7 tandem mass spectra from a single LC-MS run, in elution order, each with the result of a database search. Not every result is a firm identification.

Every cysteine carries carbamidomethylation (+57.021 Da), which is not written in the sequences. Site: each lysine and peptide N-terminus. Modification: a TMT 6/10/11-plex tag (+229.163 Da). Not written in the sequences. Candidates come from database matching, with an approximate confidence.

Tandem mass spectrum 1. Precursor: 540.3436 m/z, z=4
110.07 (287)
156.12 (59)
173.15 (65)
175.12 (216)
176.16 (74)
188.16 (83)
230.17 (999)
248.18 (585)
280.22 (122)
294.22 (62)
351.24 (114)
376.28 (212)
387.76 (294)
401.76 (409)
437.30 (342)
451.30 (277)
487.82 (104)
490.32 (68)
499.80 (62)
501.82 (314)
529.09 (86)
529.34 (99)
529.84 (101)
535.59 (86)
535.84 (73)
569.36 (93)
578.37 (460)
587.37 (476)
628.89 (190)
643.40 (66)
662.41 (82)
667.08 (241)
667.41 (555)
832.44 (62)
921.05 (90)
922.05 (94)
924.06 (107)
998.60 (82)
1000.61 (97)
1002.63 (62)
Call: KNTVTPGGKPNK as its M+1 isotope
Probability correct: 0.99
PTMs: only the fixed ones | Backbone bonds with an ion: 9 of 11 | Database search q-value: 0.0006 | Order not shown by the fragments: G7-K9
What each peak is: 230.17 tag ion | 587.37 y3 | 578.37 y7 2+ | 401.76 b3 2+ | 501.82 b5 2+ | 451.30 b4 2+ | 376.28 y1 | 628.89 y8 2+ | 351.24 b2 2+ | 529.84 y6 2+ | 569.36 y3-H2O | 535.59 precursor-H2O 4+ | 535.84 precursor-NH3 4+ | 490.32 y2 | 1002.63 b5 | 294.22 b1 2+

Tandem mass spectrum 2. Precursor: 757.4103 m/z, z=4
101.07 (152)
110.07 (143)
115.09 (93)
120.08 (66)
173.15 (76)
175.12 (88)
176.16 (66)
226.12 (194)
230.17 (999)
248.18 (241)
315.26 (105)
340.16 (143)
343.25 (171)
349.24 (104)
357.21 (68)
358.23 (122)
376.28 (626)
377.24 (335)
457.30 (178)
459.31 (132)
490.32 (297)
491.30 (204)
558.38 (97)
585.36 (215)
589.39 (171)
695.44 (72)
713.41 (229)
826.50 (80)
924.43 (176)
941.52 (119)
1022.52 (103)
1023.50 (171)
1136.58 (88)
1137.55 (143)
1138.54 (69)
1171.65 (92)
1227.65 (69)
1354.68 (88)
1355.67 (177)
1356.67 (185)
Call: QVQQLDSQAPQNVETVGTLHVM[Oxidation]K as its M+2 isotope
Probability correct: 0.70
Alternative assignments: QVQQLDSQAP[Oxidation]QNVETVGTLHVMK as its M+2 isotope 0.15
The site of the modification is ambiguous.
What each peak is (top candidate): 230.17 tag ion | 376.28 y1 | 713.41 b4 | 585.36 b3 | 457.30 b2 | 101.07 Q immonium | 110.07 H immonium | 340.16 PQN internal | 459.31 y2-CH4SO | 358.23 b1 | 941.52 b6 | 558.38 y3-CH4SO | 826.50 b5 | 695.44 y4-CH4SO | 1227.65 b9

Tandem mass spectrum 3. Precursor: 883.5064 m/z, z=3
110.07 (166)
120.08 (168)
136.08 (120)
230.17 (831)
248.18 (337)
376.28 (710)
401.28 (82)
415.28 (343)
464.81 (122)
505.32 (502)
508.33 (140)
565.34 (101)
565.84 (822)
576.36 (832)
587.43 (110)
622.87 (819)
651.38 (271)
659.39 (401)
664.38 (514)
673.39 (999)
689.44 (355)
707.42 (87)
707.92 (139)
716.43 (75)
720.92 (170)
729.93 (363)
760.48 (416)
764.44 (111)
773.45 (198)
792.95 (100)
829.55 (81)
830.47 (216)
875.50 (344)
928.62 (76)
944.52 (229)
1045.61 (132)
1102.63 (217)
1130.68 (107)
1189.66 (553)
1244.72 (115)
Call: KLEVSDNTISGGLDALAEK as its M+1 isotope
Probability correct: 0.99
PTMs: only the fixed ones | Backbone bonds with an ion: 17 of 18 | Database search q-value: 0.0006 | Order not shown by the fragments: L2-E3
What each peak is: 673.39 b8 2+ | 576.36 y3 | 230.17 tag ion | 565.84 b6 2+ | 622.87 b7 2+ | 376.28 y1 | 1189.66 y10 | 664.38 b8-H2O 2+ | 505.32 y2 | 760.48 y5 | 729.93 b9 2+ | 689.44 y4 | 875.50 y6 | 415.28 b3 2+ | 944.52 b14 2+ | 1102.63 y9 | 830.47 b12 2+ | 773.45 b10 2+ | 720.92 b9-H2O 2+ | 508.33 b5 2+ | 1045.61 y8 | 464.81 b4 2+ | 1244.72 b7 | 764.44 b10-H2O 2+ | 587.43 b1 | 1130.68 b6 | 792.95 b11-H2O 2+ | 829.55 b3 | 928.62 b4

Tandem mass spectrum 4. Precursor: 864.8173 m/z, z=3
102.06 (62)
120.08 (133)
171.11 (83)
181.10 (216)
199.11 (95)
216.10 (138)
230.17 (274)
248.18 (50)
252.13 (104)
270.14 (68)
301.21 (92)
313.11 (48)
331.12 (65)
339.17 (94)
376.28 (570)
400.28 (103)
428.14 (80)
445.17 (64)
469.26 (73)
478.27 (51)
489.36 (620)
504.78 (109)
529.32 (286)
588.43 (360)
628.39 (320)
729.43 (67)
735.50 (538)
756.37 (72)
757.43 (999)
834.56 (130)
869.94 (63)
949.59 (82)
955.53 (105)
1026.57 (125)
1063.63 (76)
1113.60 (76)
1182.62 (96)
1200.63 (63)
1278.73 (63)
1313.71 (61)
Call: AVEVEPTASSLNTNDVFVLK as its M+1 isotope
Probability correct: 0.99
PTMs: only the fixed ones | Backbone bonds with an ion: 17 of 19 | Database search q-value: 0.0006 | Order not shown by the fragments: P6-T7, N12-T13
What each peak is: 757.43 b5 | 489.36 y2 | 376.28 y1 | 735.50 y4 | 588.43 y3 | 628.39 b4 | 529.32 b3 | 230.17 tag ion | 181.10 PT-H2O internal | 216.10 NT internal | 120.08 F immonium | 834.56 y5 | 1026.57 b8 | 955.53 b7 | 252.13 PTA-H2O internal | 400.28 b2 | 1182.62 b10-H2O | 199.11 PT internal | 301.21 b1 | 171.11 PT-CO internal | 949.59 y6 | 1113.60 b9 | 1063.63 y7 | 270.14 PTA internal | 729.43 a5 | 331.12 TND internal | 445.17 NTND internal | 1200.63 b10 | 1278.73 y9 | 102.06 E immonium | 1313.71 b11 | 313.11 TND-H2O internal

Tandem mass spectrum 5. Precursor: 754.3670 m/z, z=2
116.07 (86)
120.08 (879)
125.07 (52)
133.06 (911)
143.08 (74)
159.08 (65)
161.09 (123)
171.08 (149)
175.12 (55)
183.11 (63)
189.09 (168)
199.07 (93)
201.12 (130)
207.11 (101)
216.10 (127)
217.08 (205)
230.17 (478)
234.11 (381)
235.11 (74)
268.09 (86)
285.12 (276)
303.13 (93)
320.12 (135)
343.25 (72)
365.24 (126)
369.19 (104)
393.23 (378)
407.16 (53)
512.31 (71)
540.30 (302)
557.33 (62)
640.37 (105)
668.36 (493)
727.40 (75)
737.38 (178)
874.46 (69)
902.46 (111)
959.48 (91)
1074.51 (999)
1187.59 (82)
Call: YFQSFGDLSTN
Probability correct: 0.99
PTMs: only the fixed ones | Mass error: +0.1 ppm | Backbone bonds with an ion: 9 of 10 | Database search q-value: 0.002 | Order not shown by the fragments: S4-F5
What each peak is: 1074.51 b7 | 133.06 y1 | 120.08 F immonium | 668.36 b3 | 230.17 tag ion | 234.11 y2 | 393.23 b1 | 540.30 b2 | 217.08 y2-NH3 | 737.38 b4-H2O | 189.09 ST internal | 171.08 ST-H2O internal | 320.12 FGD internal | 201.12 LS internal | 216.10 y2-H2O | 365.24 a1 | 161.09 ST-CO internal | 902.46 b5 | 640.37 a3 | 207.11 SF-CO internal | 303.13 y3-H2O | 959.48 b6 | 1187.59 b8 | 235.11 SF internal | 512.31 a2 | 874.46 a5 | 183.11 LS-H2O internal | 407.16 SFGD internal

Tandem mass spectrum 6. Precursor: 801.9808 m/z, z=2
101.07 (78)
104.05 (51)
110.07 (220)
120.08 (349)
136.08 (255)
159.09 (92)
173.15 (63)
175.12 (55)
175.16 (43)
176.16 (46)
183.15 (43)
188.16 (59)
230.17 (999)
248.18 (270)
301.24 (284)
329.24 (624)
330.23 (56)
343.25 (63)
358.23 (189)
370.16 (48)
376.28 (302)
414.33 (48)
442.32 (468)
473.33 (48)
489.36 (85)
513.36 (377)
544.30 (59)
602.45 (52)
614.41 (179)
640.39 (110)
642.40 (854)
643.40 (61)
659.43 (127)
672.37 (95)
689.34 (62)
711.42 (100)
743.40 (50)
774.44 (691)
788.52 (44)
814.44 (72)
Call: QWQAAWLLK as its M+1 isotope
Probability correct: 0.90
PTMs: only the fixed ones | Backbone bonds with an ion: 8 of 8 | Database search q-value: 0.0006 | Order not shown by the fragments: none
What each peak is: 230.17 tag ion | 376.28 y1 | 358.23 b1 | 672.37 b3 | 159.09 W immonium | 489.36 y2 | 101.07 Q immonium | 814.44 b5 | 544.30 b2 | 330.23 a1 | 602.45 y3 | 743.40 b4 | 788.52 y4

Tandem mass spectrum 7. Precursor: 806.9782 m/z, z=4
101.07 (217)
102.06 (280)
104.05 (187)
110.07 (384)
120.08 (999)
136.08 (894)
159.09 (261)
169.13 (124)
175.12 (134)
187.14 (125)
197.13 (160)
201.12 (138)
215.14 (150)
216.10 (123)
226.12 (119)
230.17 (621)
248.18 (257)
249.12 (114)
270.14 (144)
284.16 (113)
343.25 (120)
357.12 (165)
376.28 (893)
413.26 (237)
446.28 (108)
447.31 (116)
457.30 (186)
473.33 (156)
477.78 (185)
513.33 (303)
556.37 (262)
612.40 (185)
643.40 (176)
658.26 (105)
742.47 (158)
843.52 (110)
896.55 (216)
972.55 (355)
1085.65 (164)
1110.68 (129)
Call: NIVSVTELVDANTLISTLTIGNIVHK as its M+2 isotope
Probability correct: 0.85
PTMs: only the fixed ones | Backbone bonds with an ion: 12 of 25 | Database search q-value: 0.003 | Order not shown by the fragments: N1-I2, V9-L18, T19-I20, G21-I23
What each peak is: 376.28 y1 | 230.17 tag ion | 110.07 H immonium | 972.55 b7 | 513.33 y2 | 102.06 E immonium | 556.37 b3 | 896.55 y6 | 457.30 b2 | 612.40 y3 | 643.40 b4 | 1085.65 b8 | 742.47 b5 | 1110.68 y8 | 843.52 b6

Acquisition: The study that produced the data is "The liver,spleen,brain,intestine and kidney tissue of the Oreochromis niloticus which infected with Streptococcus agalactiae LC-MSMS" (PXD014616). The biological material was derived from Oreochromis niloticus niloticus. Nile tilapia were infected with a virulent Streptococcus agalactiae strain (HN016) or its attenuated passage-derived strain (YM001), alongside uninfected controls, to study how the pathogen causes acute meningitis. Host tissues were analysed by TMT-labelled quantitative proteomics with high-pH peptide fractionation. Recorded for this sample: fraction: 10. enzyme=trypsin. Fragmentation by HCD; spectra measured on Q Exactive.